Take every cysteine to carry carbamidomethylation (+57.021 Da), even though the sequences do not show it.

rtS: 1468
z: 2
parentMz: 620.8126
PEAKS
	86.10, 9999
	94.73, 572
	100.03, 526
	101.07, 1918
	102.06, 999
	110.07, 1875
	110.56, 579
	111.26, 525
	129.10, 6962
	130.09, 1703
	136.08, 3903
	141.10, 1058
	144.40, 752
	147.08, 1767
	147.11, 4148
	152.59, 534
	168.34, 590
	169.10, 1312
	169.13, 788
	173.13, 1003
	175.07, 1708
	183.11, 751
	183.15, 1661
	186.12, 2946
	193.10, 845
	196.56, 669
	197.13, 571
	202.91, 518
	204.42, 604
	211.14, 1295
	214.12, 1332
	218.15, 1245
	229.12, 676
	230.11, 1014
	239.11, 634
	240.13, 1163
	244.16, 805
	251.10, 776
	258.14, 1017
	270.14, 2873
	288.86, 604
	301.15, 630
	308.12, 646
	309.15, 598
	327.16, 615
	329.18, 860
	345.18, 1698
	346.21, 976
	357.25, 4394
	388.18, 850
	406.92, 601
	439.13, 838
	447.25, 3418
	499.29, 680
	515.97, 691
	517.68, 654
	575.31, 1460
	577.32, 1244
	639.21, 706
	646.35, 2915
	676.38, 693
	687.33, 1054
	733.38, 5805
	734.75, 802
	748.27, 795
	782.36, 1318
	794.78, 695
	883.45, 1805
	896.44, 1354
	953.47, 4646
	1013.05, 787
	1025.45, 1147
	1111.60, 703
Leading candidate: SSLGYSAQTQAK [99%]
Intensity explained: 59%
Cleavages seen: 10 of 11
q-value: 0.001
Protein: Serpin peptidase inhibitor, clade A (alpha-1 antiproteinase, antitrypsin), member 1 (SERPINA4, A0A671VHN9)
Organism: Sparus aurata
Ion assignments: 86.10 imm. L/I, 101.07 imm. Q, 129.10 y1-H2O, 130.09 y1-NH3, 136.08 imm. Y, 147.08 a2, 147.11 y1, 175.07 b2, 218.15 y2, 230.11 internal QT, 240.13 internal SLG-H2O, 251.10 internal YS, 258.14 internal SLG, 270.14 b3-H2O, 301.15 internal AQT, 308.12 internal GYS, 327.16 b4-H2O, 329.18 y3-NH3, 345.18 b4, 346.21 y3, 388.18 internal SAQT, 447.25 y4, 575.31 y5, 646.35 y6, 733.38 y7, 896.44 y8, 953.47 y9

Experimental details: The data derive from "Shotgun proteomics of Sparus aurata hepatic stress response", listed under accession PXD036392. Derived from Sparus aurata. Recorded for this sample: material: liver; trial: overcrowding; time: 54 days. Digestion protease: trypsin. What were the spectra measured on? Q Exactive.